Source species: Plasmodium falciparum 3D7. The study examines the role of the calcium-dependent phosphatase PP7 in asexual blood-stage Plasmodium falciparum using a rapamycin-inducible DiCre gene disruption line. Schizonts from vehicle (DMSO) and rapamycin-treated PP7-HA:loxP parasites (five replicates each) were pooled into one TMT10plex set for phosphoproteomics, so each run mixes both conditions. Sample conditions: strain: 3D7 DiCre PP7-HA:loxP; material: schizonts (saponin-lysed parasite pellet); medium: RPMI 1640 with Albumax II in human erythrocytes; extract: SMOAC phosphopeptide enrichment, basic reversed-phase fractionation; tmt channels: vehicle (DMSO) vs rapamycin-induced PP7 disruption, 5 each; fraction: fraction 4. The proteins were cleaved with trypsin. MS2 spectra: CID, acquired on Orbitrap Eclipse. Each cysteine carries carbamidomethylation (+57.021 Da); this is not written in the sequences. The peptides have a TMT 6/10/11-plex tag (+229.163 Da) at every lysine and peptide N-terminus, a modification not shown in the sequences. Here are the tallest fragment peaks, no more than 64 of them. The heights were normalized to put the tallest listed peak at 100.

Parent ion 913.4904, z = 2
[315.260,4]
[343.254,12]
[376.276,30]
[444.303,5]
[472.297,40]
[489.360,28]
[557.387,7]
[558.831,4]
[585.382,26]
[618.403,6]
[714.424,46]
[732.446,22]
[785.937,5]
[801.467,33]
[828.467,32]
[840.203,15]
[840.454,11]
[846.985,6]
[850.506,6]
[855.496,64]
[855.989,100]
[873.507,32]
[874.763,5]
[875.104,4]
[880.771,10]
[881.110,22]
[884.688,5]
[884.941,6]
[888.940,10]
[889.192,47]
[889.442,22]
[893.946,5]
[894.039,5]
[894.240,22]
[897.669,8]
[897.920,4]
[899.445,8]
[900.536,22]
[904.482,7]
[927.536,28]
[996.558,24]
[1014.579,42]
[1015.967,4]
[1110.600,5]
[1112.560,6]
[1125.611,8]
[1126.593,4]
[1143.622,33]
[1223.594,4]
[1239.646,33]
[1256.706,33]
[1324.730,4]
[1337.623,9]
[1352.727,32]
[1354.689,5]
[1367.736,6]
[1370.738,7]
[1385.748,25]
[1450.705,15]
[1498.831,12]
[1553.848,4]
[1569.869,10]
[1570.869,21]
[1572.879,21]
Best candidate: LEIENVS(+79.97)NEIK (confidence 99%)
Error: +1.2 ppm | From protein: Uncharacterized protein MAL13P1.304 (MAL13P1.304, Q8ID94) | Position in protein: 1690-1700 | Organism: Plasmodium falciparum | Neutral mass: 1824.966 Da
Interpreted peaks:
[315.260,4] [a1]
[343.254,12] [b1]
[376.276,30] [y1]
[444.303,5] [a2]
[472.297,40] [b2]
[489.360,28] [y2]
[557.387,7] [a3]
[558.831,4] [unknown]
[585.382,26] [b3]
[618.403,6] [y3]
[714.424,46] [b4]
[732.446,22] [y4]
[785.937,5] [unknown]
[801.467,33] [y5-H3PO4]
[828.467,32] [b5]
[840.203,15] [unknown]
[840.454,11] [unknown]
[846.985,6] [unknown]
[850.506,6] [unknown]
[855.496,64] [unknown]
[855.989,100] [unknown]
[873.507,32] [unknown]
[874.763,5] [unknown]
[875.104,4] [unknown]
[880.771,10] [unknown]
[881.110,22] [unknown]
[884.688,5] [unknown]
[884.941,6] [unknown]
[888.940,10] [unknown]
[889.192,47] [unknown]
[889.442,22] [unknown]
[893.946,5] [unknown]
[894.039,5] [unknown]
[894.240,22] [unknown]
[897.669,8] [unknown]
[897.920,4] [unknown]
[899.445,8] [y5]
[900.536,22] [y6-H3PO4]
[904.482,7] [parent-H2O(2+)]
[927.536,28] [b6]
[996.558,24] [b7-H3PO4]
[1014.579,42] [y7-H3PO4]
[1015.967,4] [unknown]
[1110.600,5] [b8-H3PO4]
[1112.560,6] [y7]
[1125.611,8] [unknown]
[1126.593,4] [unknown]
[1143.622,33] [y8-H3PO4]
[1223.594,4] [y8-H2O]
[1239.646,33] [b9-H3PO4]
[1256.706,33] [y9-H3PO4]
[1324.730,4] [unknown]
[1337.623,9] [b9]
[1352.727,32] [b10-H3PO4]
[1354.689,5] [y9]
[1367.736,6] [unknown]
[1370.738,7] [unknown]
[1385.748,25] [y10-H3PO4]
[1450.705,15] [b10]
[1498.831,12] [unknown]
[1553.848,4] [unknown]
[1569.869,10] [unknown]
[1570.869,21] [unknown]
[1572.879,21] [unknown]